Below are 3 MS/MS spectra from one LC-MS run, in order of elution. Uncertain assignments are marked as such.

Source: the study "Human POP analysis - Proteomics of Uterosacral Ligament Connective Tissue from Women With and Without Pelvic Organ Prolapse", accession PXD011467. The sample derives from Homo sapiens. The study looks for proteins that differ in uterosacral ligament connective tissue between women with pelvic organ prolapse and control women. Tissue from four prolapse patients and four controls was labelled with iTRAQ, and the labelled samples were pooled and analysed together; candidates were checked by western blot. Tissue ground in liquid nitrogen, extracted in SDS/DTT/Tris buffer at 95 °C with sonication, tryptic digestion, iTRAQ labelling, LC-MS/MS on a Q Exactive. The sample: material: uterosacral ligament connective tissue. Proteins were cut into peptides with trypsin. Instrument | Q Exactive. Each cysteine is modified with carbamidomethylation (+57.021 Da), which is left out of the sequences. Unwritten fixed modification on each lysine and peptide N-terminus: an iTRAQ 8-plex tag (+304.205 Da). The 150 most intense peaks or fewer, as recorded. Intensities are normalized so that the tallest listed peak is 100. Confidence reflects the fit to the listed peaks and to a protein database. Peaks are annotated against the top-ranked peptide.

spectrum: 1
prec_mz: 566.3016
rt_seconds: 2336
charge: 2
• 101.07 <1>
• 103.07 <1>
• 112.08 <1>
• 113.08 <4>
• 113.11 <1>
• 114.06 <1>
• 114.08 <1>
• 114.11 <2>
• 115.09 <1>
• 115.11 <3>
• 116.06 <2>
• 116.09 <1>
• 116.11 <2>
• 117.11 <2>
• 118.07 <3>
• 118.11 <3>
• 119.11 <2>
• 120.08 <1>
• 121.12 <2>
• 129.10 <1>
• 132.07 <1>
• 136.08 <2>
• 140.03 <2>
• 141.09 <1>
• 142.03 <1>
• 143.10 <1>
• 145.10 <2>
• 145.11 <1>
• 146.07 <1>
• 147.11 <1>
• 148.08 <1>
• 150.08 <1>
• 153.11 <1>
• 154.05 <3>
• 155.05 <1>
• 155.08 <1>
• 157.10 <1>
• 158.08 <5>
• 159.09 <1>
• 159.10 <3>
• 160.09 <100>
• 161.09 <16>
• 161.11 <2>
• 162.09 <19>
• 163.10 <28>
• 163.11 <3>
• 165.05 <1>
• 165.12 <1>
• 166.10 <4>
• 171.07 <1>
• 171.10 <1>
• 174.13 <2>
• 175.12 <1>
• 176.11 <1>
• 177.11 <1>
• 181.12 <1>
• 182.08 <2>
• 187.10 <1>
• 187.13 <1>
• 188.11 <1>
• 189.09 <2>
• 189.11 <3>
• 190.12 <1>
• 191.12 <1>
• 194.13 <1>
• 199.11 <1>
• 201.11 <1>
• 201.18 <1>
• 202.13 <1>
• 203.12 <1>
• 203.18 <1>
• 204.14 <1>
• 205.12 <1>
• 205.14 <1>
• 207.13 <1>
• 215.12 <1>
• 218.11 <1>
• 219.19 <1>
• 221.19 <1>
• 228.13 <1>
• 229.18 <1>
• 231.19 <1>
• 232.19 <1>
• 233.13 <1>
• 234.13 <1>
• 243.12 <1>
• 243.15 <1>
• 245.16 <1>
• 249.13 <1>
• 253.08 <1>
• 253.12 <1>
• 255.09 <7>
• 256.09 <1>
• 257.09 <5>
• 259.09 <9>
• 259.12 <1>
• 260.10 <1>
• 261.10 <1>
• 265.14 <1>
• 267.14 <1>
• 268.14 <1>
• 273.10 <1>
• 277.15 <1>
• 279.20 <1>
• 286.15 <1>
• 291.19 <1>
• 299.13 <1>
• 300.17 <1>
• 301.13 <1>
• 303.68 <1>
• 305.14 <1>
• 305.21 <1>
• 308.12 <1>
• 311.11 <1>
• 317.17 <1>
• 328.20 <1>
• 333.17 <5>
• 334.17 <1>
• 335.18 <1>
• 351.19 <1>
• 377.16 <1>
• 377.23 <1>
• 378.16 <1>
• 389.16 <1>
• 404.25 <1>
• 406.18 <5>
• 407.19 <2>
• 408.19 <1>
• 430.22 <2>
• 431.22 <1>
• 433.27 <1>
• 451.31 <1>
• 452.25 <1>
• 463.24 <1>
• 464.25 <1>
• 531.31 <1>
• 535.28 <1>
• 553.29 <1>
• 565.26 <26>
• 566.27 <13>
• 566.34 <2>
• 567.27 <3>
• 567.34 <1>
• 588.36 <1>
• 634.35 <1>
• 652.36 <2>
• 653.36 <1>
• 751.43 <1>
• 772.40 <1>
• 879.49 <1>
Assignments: -
Hits: none found

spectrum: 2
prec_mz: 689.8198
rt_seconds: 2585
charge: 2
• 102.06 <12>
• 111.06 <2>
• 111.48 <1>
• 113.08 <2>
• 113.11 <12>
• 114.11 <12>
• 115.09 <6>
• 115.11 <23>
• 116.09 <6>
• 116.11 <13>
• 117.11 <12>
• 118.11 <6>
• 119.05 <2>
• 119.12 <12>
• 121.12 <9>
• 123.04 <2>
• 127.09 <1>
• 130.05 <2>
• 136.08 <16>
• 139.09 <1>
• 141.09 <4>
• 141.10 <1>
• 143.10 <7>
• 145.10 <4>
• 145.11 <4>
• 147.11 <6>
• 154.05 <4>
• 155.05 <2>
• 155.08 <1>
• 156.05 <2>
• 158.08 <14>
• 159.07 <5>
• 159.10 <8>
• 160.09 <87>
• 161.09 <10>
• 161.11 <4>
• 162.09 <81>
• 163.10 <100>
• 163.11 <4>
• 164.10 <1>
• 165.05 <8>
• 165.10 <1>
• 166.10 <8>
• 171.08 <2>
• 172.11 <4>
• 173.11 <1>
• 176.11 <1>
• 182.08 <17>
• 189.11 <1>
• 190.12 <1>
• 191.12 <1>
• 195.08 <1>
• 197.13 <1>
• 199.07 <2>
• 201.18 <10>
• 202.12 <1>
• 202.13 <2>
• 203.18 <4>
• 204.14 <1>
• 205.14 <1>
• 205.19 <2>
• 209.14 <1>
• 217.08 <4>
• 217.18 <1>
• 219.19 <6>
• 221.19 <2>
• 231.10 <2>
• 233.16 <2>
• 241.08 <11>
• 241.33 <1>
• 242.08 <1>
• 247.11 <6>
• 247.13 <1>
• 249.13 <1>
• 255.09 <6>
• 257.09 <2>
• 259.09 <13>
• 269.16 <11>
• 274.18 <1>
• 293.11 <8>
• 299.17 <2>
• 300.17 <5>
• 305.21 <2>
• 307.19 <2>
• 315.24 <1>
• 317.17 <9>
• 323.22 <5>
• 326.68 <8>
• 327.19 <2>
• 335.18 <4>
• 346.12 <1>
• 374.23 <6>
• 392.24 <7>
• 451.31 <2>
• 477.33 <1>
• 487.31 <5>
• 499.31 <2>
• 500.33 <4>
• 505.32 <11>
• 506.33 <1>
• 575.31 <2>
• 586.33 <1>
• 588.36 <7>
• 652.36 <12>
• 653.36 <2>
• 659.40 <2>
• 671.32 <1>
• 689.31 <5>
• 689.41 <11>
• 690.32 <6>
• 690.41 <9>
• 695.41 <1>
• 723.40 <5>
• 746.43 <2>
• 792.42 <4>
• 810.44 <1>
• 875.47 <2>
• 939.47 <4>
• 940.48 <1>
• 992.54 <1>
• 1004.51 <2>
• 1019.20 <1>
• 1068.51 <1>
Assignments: 182.08 (y(1)); 392.24 (b(1)); 505.32 (b(2)); 652.36 (b(3)); 723.40 (b(4)); 810.44 (b(5)); 939.47 (b(6)); 1068.51 (b(7)); 293.11 (y(2)-H2O); 487.31 (b(2)-H2O); 588.36 (b(3)-CH4SO); 659.40 (b(4)-CH4SO); 746.43 (b(5)-CH4SO); 792.42 (b(5)-H2O); 875.47 (b(6)-CH4SO); 1004.51 (b(7)-CH4SO); 477.33 (a(2)); 102.06 (Imm-E); 136.08 (Imm-Y); 305.21 (intact tag); 113.11 (reporter ion); 114.11 (reporter ion); 115.11 (reporter ion); 116.11 (reporter ion); 117.11 (reporter ion); 118.11 (reporter ion); 119.12 (reporter ion); 121.12 (reporter ion); 506.33 (b(2) 13C); 653.36 (b(3) 13C); 940.48 (b(6) 13C)
Hits:
1. SLM(ox)ASEEEY [highly likely]

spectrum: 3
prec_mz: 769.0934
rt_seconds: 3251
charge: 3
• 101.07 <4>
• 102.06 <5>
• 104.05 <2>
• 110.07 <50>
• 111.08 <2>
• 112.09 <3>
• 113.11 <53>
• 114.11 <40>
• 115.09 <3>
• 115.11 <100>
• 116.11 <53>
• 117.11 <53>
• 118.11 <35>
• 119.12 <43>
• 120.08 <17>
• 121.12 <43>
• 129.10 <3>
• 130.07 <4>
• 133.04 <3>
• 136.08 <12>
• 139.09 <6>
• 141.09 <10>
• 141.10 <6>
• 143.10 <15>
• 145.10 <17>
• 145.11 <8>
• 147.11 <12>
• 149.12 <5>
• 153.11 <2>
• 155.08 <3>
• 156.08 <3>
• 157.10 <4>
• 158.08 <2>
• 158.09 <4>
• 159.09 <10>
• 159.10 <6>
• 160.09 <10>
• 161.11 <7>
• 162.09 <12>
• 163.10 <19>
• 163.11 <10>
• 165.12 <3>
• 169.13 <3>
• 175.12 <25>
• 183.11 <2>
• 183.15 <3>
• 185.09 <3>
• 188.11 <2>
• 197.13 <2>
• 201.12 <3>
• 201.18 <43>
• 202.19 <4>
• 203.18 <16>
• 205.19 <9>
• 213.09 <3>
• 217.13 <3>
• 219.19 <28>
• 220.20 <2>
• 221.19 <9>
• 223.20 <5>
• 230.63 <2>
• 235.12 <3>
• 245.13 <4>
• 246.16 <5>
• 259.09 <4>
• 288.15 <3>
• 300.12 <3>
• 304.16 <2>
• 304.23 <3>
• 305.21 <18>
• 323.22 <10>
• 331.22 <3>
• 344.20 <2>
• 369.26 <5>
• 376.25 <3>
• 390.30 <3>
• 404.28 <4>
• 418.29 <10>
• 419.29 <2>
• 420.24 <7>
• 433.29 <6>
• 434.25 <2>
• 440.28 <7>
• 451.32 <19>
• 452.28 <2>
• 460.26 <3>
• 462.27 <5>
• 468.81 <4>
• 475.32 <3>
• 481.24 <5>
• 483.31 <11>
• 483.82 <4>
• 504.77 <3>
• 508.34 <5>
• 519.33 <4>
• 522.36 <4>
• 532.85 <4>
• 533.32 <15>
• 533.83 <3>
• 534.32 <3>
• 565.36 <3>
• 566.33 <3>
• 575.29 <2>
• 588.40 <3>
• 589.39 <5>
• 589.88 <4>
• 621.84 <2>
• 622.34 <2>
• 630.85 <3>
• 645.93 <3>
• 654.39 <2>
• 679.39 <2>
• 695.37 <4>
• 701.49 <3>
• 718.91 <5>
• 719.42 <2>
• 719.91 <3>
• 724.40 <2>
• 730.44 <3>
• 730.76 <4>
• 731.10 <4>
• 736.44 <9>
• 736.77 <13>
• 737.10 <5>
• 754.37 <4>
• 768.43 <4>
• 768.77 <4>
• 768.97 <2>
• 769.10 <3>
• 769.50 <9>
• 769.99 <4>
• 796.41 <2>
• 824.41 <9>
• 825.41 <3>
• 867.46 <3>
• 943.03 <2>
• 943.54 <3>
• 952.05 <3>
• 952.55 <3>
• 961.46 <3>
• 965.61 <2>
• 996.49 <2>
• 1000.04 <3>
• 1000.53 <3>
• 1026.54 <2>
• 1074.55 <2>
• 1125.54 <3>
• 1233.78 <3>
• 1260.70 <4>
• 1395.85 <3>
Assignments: 175.12 (y(1)); 462.27 (y(4)); 754.37 (y(6)); 867.46 (y(7)); 996.49 (y(8)); 1125.54 (y(9)); 369.26 (b(1)²⁺); 433.29 (b(2)²⁺); 468.81 (b(3)²⁺); 533.32 (b(4)²⁺); 589.88 (b(5)²⁺); 654.39 (b(6)²⁺); 718.91 (b(7)²⁺); 158.09 (y(1)-NH3); 1000.04 (b(12)-NH3²⁺); 101.07 (Imm-Q); 102.06 (Imm-E); 112.09 (Imm-R-NH3); 136.08 (Imm-Y); 113.11 (reporter ion); 114.11 (reporter ion); 115.11 (reporter ion); 116.11 (reporter ion); 117.11 (reporter ion); 118.11 (reporter ion); 119.12 (reporter ion); 121.12 (reporter ion); 533.83 (b(4)²⁺ 13C); 719.42 (b(7)²⁺ 13C); 719.91 (b(7)²⁺ 13C2)
Hits:
1. KQAELEEIYESSIR picked at isotope +2 [highly likely]